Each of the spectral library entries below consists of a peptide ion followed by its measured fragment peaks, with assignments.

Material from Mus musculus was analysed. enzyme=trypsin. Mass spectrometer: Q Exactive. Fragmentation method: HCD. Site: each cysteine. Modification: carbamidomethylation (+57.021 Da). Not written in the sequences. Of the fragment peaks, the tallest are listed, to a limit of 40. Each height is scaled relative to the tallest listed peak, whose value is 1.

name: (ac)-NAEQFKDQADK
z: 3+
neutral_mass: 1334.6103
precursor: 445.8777
mass: [129.102,136.075,204.134,481.733,147.113,175.119,102.055,205.330,129.066,545.762,130.086,576.262,141.066,101.071,120.081,481.241,409.220,262.139,281.077,426.217,242.149,704.357,151.050,851.424,169.061,537.249,508.754,173.128,200.103,461.235,333.177,240.098,183.076,523.261,226.118,167.081,155.081,131.118,590.287,112.039]
y: [1.00,0.42,0.41,0.39,0.33,0.28,0.26,0.26,0.23,0.23,0.23,0.23,0.21,0.21,0.20,0.19,0.18,0.16,0.15,0.15,0.14,0.14,0.14,0.13,0.13,0.13,0.12,0.12,0.11,0.11,0.10,0.10,0.10,0.10,0.10,0.09,0.09,0.09,0.08,0.08]
label: ["y1-H2O",null,null,"y8-NH3++","y1",null,"imm(E)",null,"a1","y9-H2O++","y1-NH3","y5",null,"imm(Q)","imm(F)","y8-H2O++",null,"y2",null,"y7++",null,"y6",null,"y7",null,null,null,null,"a2","y4","y3",null,null,null,null,null,null,null,"y10++",null]
Confidence: 85%

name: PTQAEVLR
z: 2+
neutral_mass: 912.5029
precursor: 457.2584
mass: [70.066,514.298,175.119,371.122,86.097,171.113,715.409,816.456,204.011,587.351,434.695,286.151,72.081,355.091,204.023,129.102,327.096,84.081,399.117,199.107,101.071,244.166,84.045,516.314,136.076,373.117,230.113,74.061,496.287,387.270,698.382,147.112,370.665,183.149,110.071,112.087,302.888,104.107,357.086,401.112]
y: [1.00,0.40,0.30,0.28,0.25,0.23,0.21,0.20,0.18,0.18,0.18,0.15,0.15,0.14,0.14,0.14,0.14,0.11,0.11,0.10,0.08,0.08,0.07,0.07,0.07,0.06,0.06,0.06,0.05,0.05,0.05,0.05,0.04,0.04,0.04,0.04,0.04,0.04,0.04,0.04]
label: ["imm(P)",null,"y1",null,"imm(L/I)","a2","y6","y7",null,"y5",null,null,"imm(V)",null,null,null,null,null,null,"b2","imm(Q)",null,"imm(E-H2O)","y4",null,null,"internal-TQ","imm(T)",null,"y3","y6-NH3",null,null,null,null,"imm(R-NH3)",null,null,null,null]
Confidence: 99%

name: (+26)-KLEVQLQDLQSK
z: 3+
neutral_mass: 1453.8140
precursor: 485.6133
mass: [129.102,205.857,120.081,590.313,496.312,136.075,101.071,130.086,234.145,513.338,624.371,397.244,147.112,701.343,175.118,205.880,205.871,201.123,345.176,242.150,119.049,718.374,199.180,475.288,129.066,205.888,197.128,357.177,127.123,508.277,155.117,468.318,351.239,102.055,362.181,205.897,227.175,516.313,607.347,362.203]
y: [1.00,0.97,0.90,0.77,0.77,0.68,0.68,0.61,0.56,0.52,0.51,0.49,0.47,0.47,0.47,0.44,0.42,0.39,0.37,0.36,0.36,0.35,0.34,0.33,0.32,0.32,0.31,0.30,0.27,0.27,0.25,0.25,0.24,0.24,0.23,0.23,0.22,0.22,0.21,0.21]
label: ["y1-H2O",null,null,"y5","b4",null,"imm(Q)","y1-NH3","y2",null,"b5","b3","y1","y6-NH3",null,null,null,null,"y3-NH3",null,null,"y6",null,"y4",null,null,null,"internal-EVQ","a1",null,"b1","a4",null,"imm(E)",null,null,null,null,"b5-NH3","y3"]
Confidence: 90%

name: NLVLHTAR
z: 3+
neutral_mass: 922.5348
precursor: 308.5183
mass: [280.867,208.882,86.097,226.893,204.766,72.081,257.875,347.203,200.139,285.871,484.261,175.118,141.102,110.071,242.634,299.176,87.055,185.164,236.877,180.887,183.112,265.154,285.852,252.872,84.081,166.086,190.872,147.112,233.629,258.863,155.117,88.040,290.170,136.075,302.876,239.865,251.150,69.070,276.155,254.888]
y: [1.00,0.92,0.75,0.68,0.55,0.48,0.43,0.29,0.28,0.24,0.23,0.22,0.22,0.21,0.19,0.19,0.19,0.18,0.17,0.17,0.13,0.12,0.12,0.11,0.10,0.10,0.10,0.10,0.10,0.10,0.10,0.10,0.09,0.09,0.09,0.08,0.08,0.08,0.08,0.07]
label: [null,null,"imm(L/I)",null,null,"imm(V)",null,"y3","a2",null,"y4","y1",null,"imm(H)","y4++","y5++","a1",null,null,null,null,null,null,null,null,null,null,null,"y4-H2O++",null,null,null,"y5-H2O++",null,null,null,null,null,null,null]
Confidence: 95%